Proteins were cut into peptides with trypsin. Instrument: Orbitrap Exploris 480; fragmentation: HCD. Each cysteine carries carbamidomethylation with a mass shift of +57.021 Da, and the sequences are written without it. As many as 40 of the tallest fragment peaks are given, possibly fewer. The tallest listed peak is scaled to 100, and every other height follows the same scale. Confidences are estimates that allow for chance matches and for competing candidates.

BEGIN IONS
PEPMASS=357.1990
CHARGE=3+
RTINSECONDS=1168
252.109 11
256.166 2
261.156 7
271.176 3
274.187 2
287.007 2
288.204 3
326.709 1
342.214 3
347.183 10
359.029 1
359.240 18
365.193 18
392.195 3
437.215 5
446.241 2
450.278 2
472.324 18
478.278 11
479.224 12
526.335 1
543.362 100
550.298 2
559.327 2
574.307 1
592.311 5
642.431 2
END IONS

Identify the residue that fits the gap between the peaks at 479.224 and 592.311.
Delta = 113.087; match: leucine or isoleucine (L/I) (residue mass 113.084).

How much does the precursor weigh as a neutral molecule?
Mass (neutral) 1068.575 Da, computed as (m/z − 1.00728) × 3.

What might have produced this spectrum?
HNLLLSMNK (99%)

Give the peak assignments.
  261.156 y2
  392.195 y3
  479.224 y4
  592.311 y5
  252.109 b2
  365.193 b3
  478.278 b4
  574.307 y5-H2O
  347.183 b3-H2O

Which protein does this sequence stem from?
NADH-quinone oxidoreductase subunit B (nuoB, Q1D8S3), residues 179 to 187.

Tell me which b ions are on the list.
b2, b3 and b4.